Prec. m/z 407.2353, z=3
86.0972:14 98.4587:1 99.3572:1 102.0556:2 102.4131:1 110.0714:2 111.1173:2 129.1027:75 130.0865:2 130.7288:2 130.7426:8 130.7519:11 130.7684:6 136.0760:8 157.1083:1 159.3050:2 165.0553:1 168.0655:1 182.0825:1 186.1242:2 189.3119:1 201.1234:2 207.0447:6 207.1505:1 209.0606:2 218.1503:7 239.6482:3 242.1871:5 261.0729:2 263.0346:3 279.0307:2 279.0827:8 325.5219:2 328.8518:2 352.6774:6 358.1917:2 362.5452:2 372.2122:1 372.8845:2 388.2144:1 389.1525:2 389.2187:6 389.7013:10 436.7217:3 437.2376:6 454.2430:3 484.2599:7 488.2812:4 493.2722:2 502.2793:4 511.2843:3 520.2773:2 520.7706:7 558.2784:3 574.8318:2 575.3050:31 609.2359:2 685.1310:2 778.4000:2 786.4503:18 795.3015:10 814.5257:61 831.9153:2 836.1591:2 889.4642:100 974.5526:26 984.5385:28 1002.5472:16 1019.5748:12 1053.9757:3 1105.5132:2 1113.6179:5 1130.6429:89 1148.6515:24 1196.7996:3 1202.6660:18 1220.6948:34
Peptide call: RRFDEGKLKA
Chance of being right: 99%
Modified residues: none
Elemental formula: C53H90N18O15
Mass error: +0.6 ppm
Explained intensity: 45%
Bonds covered: 6 of 9
Protein: Calponin-3 (CNN3, Q15417)
Residues: 150-159
Protein's organism: Homo sapiens
Measured neutral mass: 1218.684 Da
Annotated peaks: 86.0972 = imm. L/I, 102.0556 = imm. E, 157.1083 = b2²⁺, 186.1242 = int(GK), 201.1234 = y2-NH3, 218.1503 = y2, 242.1871 = int(KL), 352.6774 = b5²⁺, 436.7217 = b7-NH3²⁺, 454.2430 = y8²⁺, 558.2784 = b4-NH3, 575.3050 = b4, 889.4642 = b7, 974.5526 = a8, 984.5385 = b8-H2O, 1002.5472 = b8, 1113.6179 = b9-NH3, 1130.6429 = b9

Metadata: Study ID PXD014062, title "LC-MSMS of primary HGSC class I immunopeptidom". This one is from Homo sapiens. Conditions of this sample: material: ovarian tumor tissue; clinical group: high-grade serous ovarian carcinoma; extract: MHC class I immunoprecipitated peptides (W6/32). The analysis was done without digesting the sample with a protease. MS used: Q Exactive HF.